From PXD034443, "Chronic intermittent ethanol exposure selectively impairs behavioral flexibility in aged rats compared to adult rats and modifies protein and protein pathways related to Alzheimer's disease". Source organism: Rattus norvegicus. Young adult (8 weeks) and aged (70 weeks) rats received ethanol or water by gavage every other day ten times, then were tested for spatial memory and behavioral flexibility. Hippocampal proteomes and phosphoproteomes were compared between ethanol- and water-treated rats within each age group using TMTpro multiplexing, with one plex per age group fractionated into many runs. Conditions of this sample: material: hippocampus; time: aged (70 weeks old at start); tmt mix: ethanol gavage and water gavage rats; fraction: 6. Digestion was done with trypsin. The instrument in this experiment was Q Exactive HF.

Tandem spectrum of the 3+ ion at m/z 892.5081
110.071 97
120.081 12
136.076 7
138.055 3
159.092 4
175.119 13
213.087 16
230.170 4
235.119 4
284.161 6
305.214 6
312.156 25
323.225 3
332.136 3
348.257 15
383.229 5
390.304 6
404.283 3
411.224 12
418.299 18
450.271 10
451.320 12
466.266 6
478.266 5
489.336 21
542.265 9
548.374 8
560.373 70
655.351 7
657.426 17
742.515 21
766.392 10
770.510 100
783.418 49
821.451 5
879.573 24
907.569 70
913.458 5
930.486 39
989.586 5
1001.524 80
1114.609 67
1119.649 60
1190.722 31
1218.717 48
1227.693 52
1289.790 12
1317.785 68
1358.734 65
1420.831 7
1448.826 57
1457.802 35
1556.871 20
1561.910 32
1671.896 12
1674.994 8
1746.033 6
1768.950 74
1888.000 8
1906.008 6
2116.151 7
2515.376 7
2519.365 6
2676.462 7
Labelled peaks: imm. H 110.071, imm. F 120.081, y1+ 175.119, internal-PD 213.087, internal-HP 235.119, whole tag 305.214, internal-PDV 312.156, a1+ 390.304, internal-PDVV 411.224, b1+ 418.299, internal-PGD(-h2o)IL 478.266, b2+ 489.336, internal-PDVVM 542.265, b3+ 560.373, internal-PDVVML 655.351, b4+ 657.426, a5+ 742.515, y7-NH3+ 766.392, b5+ 770.510, y7+ 783.418, a6+ 879.573, b6+ 907.569, y8-NH3+ 913.458, y8+ 930.486, y9+ 1001.524, y10+ 1114.609, b8+ 1119.649, a9+ 1190.722, b9+ 1218.717, y11+ 1227.693, a10+ 1289.790, b10+ 1317.785, y12+ 1358.734, a11+ 1420.831, b11+ 1448.826, y13+ 1457.802, y14+ 1556.871, b12+ 1561.910, y15+ 1671.896, b13+ 1674.994, b14+ 1746.033, y16+ 1768.950, y17-H2O+ 1888.000, y17+ 1906.008, y19+ 2116.151
Candidate: (tmtpro)-LAAPIHPDVVMLIAFPGD(-h2o)ILMR (favoured, 80%)
Observed mass: 2674.502 Da